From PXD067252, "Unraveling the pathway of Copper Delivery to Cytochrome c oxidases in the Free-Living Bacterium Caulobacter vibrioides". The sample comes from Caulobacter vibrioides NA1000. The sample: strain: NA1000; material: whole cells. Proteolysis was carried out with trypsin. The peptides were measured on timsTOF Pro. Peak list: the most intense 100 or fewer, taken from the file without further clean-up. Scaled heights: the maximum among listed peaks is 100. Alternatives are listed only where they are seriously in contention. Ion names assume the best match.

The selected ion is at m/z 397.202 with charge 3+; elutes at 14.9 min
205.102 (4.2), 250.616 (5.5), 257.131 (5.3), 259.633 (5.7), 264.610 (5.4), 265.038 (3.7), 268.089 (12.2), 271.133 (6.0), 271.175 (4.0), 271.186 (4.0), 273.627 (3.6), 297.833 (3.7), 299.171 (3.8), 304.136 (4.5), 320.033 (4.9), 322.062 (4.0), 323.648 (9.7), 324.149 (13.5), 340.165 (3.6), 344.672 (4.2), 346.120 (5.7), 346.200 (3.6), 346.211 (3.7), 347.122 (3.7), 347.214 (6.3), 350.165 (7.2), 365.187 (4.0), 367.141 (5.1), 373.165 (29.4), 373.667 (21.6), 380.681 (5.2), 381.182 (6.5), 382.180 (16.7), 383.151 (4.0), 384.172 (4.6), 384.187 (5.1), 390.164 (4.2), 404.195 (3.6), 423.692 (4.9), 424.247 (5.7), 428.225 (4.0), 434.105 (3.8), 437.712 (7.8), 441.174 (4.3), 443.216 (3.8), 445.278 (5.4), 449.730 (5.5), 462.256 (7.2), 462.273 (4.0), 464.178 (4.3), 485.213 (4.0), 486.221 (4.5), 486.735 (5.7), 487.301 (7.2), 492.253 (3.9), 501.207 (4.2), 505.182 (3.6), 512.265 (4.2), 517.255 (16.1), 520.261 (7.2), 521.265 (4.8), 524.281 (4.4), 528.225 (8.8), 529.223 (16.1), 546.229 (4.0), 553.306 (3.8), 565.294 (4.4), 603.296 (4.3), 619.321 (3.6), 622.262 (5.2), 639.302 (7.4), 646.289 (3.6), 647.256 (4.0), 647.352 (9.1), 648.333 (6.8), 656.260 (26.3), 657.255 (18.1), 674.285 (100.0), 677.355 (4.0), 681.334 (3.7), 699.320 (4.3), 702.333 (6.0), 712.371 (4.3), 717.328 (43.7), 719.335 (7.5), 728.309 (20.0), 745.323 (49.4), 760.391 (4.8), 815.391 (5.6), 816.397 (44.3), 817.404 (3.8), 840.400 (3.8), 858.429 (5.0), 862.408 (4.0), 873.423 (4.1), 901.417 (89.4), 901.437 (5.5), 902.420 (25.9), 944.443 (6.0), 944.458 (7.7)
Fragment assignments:
  346.211 y4
  445.278 y5 +V
  674.285 b5
  745.323 b6 +A
  373.165 b6++
  901.417 b8 +VG
  486.735 b9++ +A
  271.175 y3-H2O
  382.180 b3-H2O
  546.229 b4-NH3
  728.309 b6-NH3
  717.328 a6
  873.423 a8
  299.171 internal-AVGA
  373.667 b6++ isotope
  902.420 b8 isotope
Putative peptide: QDRYE[-18.0106]AVGAAK
Estimated confidence: low
Not ruled out: QD[-18.0106]RYEAVGAAK (low)
Positional isomers that this scan does not fully resolve.
From protein: Polyribonucleotide nucleotidyltransferase (pnp, B8GWZ0); Residues: 263-273